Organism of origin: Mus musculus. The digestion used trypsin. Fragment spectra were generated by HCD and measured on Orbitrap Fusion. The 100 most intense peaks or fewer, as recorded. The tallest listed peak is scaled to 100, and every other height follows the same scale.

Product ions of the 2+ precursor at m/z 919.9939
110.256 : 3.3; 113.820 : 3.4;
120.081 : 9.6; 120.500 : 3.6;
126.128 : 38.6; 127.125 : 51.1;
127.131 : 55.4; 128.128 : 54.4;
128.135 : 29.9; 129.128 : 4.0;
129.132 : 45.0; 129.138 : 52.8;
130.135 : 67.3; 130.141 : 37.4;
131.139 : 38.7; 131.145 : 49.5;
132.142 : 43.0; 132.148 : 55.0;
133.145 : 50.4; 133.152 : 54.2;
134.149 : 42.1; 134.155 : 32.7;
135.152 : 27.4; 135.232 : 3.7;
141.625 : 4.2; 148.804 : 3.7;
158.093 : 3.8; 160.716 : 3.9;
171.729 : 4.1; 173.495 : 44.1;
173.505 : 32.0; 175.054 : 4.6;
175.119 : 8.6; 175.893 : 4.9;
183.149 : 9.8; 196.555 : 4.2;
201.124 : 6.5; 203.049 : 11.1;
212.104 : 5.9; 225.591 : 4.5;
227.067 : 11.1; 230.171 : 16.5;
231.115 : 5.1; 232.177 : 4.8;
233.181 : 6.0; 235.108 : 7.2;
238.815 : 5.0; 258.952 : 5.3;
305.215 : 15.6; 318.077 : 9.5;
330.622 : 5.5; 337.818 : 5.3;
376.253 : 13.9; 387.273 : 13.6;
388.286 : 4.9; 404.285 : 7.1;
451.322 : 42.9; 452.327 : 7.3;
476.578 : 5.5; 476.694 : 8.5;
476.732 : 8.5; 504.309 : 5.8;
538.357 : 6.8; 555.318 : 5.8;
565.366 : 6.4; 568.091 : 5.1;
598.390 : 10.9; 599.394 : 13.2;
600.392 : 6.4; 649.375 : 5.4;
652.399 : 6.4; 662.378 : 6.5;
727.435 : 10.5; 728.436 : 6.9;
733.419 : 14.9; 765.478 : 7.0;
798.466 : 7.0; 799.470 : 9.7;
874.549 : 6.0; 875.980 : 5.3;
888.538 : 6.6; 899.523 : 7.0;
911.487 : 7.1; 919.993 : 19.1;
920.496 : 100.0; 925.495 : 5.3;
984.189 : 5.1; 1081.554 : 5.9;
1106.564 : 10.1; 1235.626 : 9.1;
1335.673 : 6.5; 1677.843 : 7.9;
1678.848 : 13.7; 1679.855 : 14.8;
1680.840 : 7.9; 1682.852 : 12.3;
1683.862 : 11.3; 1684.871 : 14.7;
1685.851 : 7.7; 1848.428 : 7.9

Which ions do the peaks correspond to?
imm F 120.081 | reporter 126.128 | reporter 127.125 | reporter 127.131 | reporter 128.128 | reporter 128.135 | reporter 129.128 | reporter 129.132 | reporter 129.138 | reporter 130.135 | reporter 130.141 | reporter 131.139 | reporter 131.145 | reporter 132.142 | reporter 132.148 | reporter 133.145 | reporter 133.152 | reporter 134.149 | reporter 134.155 | reporter 135.152 | y1-NH3 158.093 | y1 175.119 | tag ion 305.215 | b1 376.253 | y3 387.273 | b2 504.309 | y5 649.375 | b4 662.378 | b5 733.419 | p-NH3²⁺ 911.487 | p²⁺ 919.993 | y9 1106.564 | y12 1335.673

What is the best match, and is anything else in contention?
(tmtpro)-AQTGAPC(cam)LSFDIVR
Reliability: 99%

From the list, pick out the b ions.
b1, b2, b4 and b5.